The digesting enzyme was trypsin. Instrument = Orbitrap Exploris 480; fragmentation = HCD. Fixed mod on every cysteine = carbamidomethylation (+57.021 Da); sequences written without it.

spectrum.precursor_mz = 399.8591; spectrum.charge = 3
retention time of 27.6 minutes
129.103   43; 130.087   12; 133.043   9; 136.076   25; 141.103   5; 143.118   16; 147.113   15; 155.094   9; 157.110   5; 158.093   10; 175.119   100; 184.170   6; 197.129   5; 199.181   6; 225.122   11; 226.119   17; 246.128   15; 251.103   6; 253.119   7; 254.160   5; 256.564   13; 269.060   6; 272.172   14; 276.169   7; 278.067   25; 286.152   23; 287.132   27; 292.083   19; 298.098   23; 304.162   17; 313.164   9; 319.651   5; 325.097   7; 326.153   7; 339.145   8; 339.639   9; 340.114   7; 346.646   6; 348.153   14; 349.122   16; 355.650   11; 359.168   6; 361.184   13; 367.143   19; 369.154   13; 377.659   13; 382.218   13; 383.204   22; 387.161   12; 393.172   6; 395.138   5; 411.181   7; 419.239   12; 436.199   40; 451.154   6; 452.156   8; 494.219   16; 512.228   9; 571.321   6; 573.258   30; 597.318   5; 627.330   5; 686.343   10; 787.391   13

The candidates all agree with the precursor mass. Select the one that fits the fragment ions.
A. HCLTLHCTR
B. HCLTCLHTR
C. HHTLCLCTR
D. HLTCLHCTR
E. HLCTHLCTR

Answer A: HCLTLHCTR. Looking at matched b and y ions, we get 11 for A, 8 for B, 4 for C, 8 for D and 7 for E.

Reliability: 0.99
Annotated peaks:
* 133.043 = C(cam) immonium
* 157.110 = y1-H2O
* 158.093 = y1-NH3
* 175.119 = y1
* 276.169 = y2
* 287.132 = y4++
* 298.098 = b2
* 313.164 = b5++
* 393.172 = b3-H2O
* 411.181 = b3
* 436.199 = y3
* 494.219 = b4-H2O
* 512.228 = b4
* 573.258 = y4
* 686.343 = y5
* 787.391 = y6